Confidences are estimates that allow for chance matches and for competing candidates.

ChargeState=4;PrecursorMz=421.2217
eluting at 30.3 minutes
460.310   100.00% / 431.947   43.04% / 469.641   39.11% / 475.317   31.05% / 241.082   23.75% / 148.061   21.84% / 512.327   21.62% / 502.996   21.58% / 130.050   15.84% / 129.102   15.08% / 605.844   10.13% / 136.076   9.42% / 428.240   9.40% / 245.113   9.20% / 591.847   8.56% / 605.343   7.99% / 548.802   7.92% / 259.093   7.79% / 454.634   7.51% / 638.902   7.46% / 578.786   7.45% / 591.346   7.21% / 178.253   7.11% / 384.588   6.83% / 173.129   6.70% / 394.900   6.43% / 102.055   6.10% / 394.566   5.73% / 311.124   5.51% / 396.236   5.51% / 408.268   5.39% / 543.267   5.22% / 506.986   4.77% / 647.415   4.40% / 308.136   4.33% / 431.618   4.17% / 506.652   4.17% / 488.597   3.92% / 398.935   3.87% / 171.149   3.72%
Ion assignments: 148.061 y1 +E | 311.124 y2 +Y | 428.240 y6++ | 543.267 y8++ +DD | 578.786 y9++ +A | 130.050 y1-H2O | 102.055 immonium E | 136.076 immonium Y
Match: NARLAADDFRLKYE (highly likely)
PTMs: none; Elemental formula: C74H116N22O23; Monoisotopic mass: 1680.8584 Da; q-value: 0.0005; Neutral mass: 1680.858 Da; Cleavage: one end was not made by the enzyme

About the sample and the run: The origin of the sample is Homo sapiens. The study examines how ACAD10 and ACAD11 metabolize 4-hydroxy fatty acids and how ACAD10 is internally cleaved during maturation. This dataset contains proteomic analysis of HA-tagged ACAD10 pulled down from HepG2 cells, used to map the internal cleavage site of ACAD10 by searching with trypsin or GluC (semi-specific) digestion settings. Sample details: material: cell lysate affinity pull-down; extract: anti-HA pull-down. Peptides were generated by digestion with Glu-C. Recorded with HCD fragmentation (instrument: Orbitrap Fusion Lumos).